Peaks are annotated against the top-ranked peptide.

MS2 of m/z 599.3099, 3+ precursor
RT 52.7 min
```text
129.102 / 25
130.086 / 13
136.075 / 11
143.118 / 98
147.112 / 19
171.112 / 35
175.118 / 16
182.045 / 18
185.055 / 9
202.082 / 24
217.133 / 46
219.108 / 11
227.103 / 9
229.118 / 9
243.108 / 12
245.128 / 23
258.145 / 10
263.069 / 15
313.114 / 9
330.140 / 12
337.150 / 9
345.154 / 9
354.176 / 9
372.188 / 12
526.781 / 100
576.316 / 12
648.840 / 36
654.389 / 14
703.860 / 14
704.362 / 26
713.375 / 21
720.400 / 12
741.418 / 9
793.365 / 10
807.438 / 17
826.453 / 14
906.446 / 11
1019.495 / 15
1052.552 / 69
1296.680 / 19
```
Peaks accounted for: [(147.11, "y1"), (576.32, "y5"), (713.38, "y6"), (826.45, "y7"), (1052.55, "y9"), (526.78, "y9 2+"), (1296.68, "y11"), (648.84, "y11 2+"), (171.11, "b2"), (258.15, "b3"), (372.19, "b4"), (129.10, "y1-H2O"), (130.09, "y1-NH3"), (703.86, "y12-H2O 2+"), (704.36, "y12-NH3 2+"), (354.18, "b4-H2O"), (143.12, "a2"), (202.08, "internal SN"), (217.13, "internal PF-CO"), (227.10, "internal PE"), (243.11, "internal NQ"), (245.13, "internal PF"), (330.14, "internal SNQ")]
Rank 1: GISNQPFPELHC(pam)AALK
Reliability: firm, 99%
Molecular formula: C80H126N22O23S
Theoretical neutral mass: 1794.9087 Da
Precursor error: -0.5 ppm
Cleavages seen: 9 of 15
Protein's organism: Bos taurus
Observed mass: 1794.908 Da

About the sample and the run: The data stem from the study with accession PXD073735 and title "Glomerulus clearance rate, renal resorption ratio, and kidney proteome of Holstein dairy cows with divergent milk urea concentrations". Material from Bos taurus was analysed. Proteins were subjected to digestion with trypsin. MS/MS acquired on Q Exactive HF.